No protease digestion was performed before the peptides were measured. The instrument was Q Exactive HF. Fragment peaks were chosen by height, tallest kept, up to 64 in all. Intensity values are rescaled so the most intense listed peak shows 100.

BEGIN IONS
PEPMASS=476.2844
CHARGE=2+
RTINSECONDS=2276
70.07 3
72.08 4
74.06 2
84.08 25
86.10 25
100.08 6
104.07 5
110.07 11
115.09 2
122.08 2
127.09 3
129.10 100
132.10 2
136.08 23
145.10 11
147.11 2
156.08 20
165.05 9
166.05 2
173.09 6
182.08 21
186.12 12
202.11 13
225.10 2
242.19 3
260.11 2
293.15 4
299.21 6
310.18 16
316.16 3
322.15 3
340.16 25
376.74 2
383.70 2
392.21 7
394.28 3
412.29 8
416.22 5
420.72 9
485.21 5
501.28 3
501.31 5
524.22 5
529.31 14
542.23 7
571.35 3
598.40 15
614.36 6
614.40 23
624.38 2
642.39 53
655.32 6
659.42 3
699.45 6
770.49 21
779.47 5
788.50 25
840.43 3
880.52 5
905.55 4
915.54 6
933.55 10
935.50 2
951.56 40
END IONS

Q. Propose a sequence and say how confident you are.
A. ATSRIIKY (0.99)

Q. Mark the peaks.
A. {"74.06": "imm T", "84.08": "imm K-NH3", "86.10": "imm L/I", "136.08": "imm Y", "145.10": "a2+", "173.09": "b2+", "182.08": "y1+", "293.15": "y2-NH3+", "310.18": "y2+", "376.74": "b7-H2O++", "416.22": "b4+", "501.31": "a5+", "529.31": "b5+", "614.40": "a6+", "624.38": "b6-H2O+", "642.39": "b6+", "770.49": "b7+", "779.47": "y6+", "880.52": "y7+", "951.56": "p+"}

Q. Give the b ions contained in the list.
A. b2, b4, b5, b6 and b7.

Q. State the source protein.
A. Protein TEX261 (TEX261, Q6UWH6, Homo sapiens), residues 40 to 47.

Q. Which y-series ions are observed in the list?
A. y1, y2, y6 and y7.